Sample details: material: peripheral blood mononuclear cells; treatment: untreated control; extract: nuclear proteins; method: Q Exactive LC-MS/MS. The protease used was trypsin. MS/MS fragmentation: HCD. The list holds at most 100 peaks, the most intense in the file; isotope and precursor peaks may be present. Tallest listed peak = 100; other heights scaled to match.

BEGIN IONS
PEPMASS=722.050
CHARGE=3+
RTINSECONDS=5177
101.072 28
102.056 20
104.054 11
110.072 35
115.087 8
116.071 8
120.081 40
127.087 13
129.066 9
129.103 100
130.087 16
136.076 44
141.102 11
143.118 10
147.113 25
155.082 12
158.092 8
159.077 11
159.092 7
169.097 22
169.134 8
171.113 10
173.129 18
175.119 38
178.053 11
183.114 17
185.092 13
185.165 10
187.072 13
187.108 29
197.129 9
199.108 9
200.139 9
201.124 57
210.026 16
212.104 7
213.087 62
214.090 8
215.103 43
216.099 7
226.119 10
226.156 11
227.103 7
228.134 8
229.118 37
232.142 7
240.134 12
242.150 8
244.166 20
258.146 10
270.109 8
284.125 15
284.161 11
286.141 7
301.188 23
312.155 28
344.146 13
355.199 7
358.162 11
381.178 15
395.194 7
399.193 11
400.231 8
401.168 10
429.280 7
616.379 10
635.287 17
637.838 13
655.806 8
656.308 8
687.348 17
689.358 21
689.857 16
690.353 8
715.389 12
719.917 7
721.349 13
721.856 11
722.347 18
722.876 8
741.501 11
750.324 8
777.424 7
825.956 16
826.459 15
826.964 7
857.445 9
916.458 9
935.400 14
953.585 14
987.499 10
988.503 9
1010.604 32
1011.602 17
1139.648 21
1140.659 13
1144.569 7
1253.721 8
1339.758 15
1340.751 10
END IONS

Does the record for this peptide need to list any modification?
No.

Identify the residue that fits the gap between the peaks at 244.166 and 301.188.
A difference of 57.022 is observed; it matches glycine (G), residue mass 57.021.

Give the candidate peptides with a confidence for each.
* VDIDAPDVSIEGPDAKLKGPK (90%)

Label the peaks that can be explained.
* 147.11 = y1
* 244.17 = y2
* 301.19 = y3
* 429.28 = y4
* 741.50 = y7
* 953.59 = y9
* 1010.60 = y10
* 1139.65 = y11
* 1339.76 = y13
* 719.92 = y14++
* 777.42 = y15++
* 825.96 = y16++
* 215.10 = b2
* 129.10 = y1-H2O
* 130.09 = y1-NH3
* 226.16 = y2-H2O
* 284.16 = y3-NH3
* 187.11 = a2
* 270.11 = internal GPD
* 284.13 = internal DAP
* 312.16 = internal PDV
* 344.15 = internal DID
* 102.06 = imm. E
* 826.46 = y16++ 13C
* 826.96 = y16++ 13C2
* 1011.60 = y10 13C
* 1140.66 = y11 13C
* 1340.75 = y13 13C

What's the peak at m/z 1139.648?
m/z 1139.648 is y11: the last 11 residues (EGPDAKLKGPK), charge 1+.

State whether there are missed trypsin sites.
missed=2; after K16 and K18.

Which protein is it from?
Neuroblast differentiation-associated protein AHNAK (AHNAK, Q09666), residues 4352 to 4372.